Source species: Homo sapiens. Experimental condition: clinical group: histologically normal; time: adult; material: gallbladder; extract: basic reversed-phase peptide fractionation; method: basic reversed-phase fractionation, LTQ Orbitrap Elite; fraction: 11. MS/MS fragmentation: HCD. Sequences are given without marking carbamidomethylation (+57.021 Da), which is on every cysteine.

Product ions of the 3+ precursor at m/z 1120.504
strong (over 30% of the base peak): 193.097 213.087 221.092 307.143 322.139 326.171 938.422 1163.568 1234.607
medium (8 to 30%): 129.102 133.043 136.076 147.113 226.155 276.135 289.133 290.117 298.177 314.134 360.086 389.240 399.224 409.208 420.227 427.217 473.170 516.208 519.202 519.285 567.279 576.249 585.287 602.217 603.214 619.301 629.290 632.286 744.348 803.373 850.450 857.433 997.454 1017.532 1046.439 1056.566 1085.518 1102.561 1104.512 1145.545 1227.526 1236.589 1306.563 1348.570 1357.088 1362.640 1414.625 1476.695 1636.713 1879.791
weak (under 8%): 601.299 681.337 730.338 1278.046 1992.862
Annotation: 129.102 is y1-H2O, 133.043 is imm C(cam), 136.076 is imm Y, 147.113 is y1, 193.097 is a2, 213.087 is int PD, 221.092 is b2, 226.155 is int PK, 289.133 is y2-H2O, 290.117 is y2-NH3, 307.143 is y2, 314.134 is int TPD, 322.139 is b3, 326.171 is int PDI, 420.227 is y3, 427.217 is int TPDI, 516.208 is b5-H2O, 519.202 is int PCNF, 585.287 is int PDITGT, 629.290 is b6-H2O, 632.286 is int PCNFI, 681.337 is y5, 730.338 is b7-H2O, 744.348 is int PKPCNF, 938.422 is y7, 1163.568 is y9, 1227.526 is y20(2+), 1234.607 is y10, 1278.046 is y21(2+), 1306.563 is y22(2+), 1348.570 is y23-NH3(2+), 1357.088 is y23(2+), 1476.695 is y12, 1636.713 is y13, 1879.791 is y15
Interpretation: GYTPDITGTSCVDLNECNQAPKPCNFICK
Est. probability: 0.99
Backbone bonds with an ion: 16 of 28; Protein: Fibrillin-1 (FBN1, P35555); Protein positions: 2432-2460; Species: Homo sapiens; Observed mass: 3358.490 Da; Stretches of unproven order: G1-Y2, P4-I6, S10-L14, N15-E16, N18-Q19, P21-K22, P23-C24, N25-F26